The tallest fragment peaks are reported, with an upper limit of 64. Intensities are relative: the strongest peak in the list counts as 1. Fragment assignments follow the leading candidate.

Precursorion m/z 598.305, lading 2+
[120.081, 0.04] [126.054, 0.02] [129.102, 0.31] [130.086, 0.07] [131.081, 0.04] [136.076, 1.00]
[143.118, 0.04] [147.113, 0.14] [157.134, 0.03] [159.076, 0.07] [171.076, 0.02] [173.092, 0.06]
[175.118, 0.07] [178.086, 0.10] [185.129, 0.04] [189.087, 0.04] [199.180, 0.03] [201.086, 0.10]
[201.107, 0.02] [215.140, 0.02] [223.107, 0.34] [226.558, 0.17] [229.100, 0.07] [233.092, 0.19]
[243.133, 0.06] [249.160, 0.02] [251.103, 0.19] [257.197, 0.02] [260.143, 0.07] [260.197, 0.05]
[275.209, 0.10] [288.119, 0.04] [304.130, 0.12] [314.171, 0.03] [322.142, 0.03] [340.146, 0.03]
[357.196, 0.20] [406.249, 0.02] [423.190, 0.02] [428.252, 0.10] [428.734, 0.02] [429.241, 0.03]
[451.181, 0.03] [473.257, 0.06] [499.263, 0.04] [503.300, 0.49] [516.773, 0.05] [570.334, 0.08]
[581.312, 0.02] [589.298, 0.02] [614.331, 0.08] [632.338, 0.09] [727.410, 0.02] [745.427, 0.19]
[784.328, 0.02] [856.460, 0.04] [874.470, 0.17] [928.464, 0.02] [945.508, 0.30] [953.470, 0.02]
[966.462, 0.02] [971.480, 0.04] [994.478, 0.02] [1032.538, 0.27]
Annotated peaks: 147.113 -> y1, 275.209 -> y2, 406.249 -> y3, 503.300 -> y4, 632.338 -> y5, 745.427 -> y6, 874.470 -> y7, 945.508 -> y8, 473.257 -> y8++, 1032.538 -> y9, 516.773 -> y9++, 251.103 -> b2, 322.142 -> b3, 451.181 -> b4, 129.102 -> y1-H2O, 130.086 -> y1-NH3, 257.197 -> y2-H2O, 614.331 -> y5-H2O, 727.410 -> y6-H2O, 856.460 -> y7-H2O, 428.734 -> y7-H2O++, 233.092 -> b2-H2O, 304.130 -> b3-H2O, 223.107 -> a2, 423.190 -> a4, 589.298 -> precursor-H2O++, 131.081 -> int. SA-CO, 159.076 -> int. SA, 173.092 -> int. AE-CO, 201.086 -> int. AE, 201.107 -> int. PM-CO, 215.140 -> int. EL-CO, 229.100 -> int. PM, 243.133 -> int. EL, 260.143 -> int. MK, 288.119 -> int. SAE, 314.171 -> int. AEL, 357.196 -> int. PMK, 136.076 -> immonium Y
Match: YSAELEPMKK
Confidence: high
Modified residues: none
Monoisotopic mass: 1194.5955 Da
Cleavages seen: 9 of 9
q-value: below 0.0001
From protein: Uncharacterized protein (Ferpe_1343, H9UD27)
Protein's organism: Fervidobacterium pennivorans

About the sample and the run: Sampled organism(s): Fervidobacterium pennivorans DSM 9078. The sample: strain: DSM 9078; genome: CP003260. Cleaved with trypsin. Acquisition was done on Orbitrap Exploris 480.